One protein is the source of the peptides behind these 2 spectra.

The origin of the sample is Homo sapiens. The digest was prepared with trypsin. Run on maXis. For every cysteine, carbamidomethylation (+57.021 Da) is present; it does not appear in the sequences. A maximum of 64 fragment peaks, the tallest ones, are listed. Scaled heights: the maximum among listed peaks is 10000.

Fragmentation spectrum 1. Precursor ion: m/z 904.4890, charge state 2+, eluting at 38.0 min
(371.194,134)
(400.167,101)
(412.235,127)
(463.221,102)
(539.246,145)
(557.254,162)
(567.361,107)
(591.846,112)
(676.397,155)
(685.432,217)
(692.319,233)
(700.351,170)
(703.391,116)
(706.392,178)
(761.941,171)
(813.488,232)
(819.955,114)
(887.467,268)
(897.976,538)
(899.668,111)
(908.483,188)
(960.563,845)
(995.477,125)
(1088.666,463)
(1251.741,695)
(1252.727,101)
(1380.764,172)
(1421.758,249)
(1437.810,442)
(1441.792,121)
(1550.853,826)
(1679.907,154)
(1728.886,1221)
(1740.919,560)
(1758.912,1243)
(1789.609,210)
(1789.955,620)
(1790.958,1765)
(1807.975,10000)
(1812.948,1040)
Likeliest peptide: EQLGEYKFQNALLVR (confident, 99%)
Annotation:
p: 1807.975
y8: 960.563
y13: 1550.853
y10: 1251.741
y9: 1088.666
y12: 1437.810
y7: 813.488
y6: 685.432
y11: 1380.764
b5: 557.254
b5-H2O: 539.246
b3: 371.194
b8: 995.477

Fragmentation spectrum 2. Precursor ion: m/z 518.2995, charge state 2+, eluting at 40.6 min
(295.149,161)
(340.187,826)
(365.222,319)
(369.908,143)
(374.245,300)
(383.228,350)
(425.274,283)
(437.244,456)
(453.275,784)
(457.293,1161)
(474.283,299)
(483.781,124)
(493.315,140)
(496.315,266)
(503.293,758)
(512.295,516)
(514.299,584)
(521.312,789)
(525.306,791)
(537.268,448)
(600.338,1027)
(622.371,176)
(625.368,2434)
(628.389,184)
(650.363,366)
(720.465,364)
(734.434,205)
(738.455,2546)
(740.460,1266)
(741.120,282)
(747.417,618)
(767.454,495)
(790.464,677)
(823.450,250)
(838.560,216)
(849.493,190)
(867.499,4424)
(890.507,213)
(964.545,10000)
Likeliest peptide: APELLFFAK (confident, 99%)
Annotation:
y8: 964.545
y7: 867.499
y6: 738.455
y5: 625.368
PELLF internal: 600.338
PEL internal: 340.187
LLFF internal: 521.312
y4: 512.295
y3: 365.222
LLF internal: 374.245
y7-H2O: 849.493

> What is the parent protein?
Albumin (ALB, P02768).

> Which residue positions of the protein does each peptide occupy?
APELLFFAK (175-183), EQLGEYKFQNALLVR (420-434).

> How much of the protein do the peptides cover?
The peptides include 24 of the 609 residues of the protein (4%).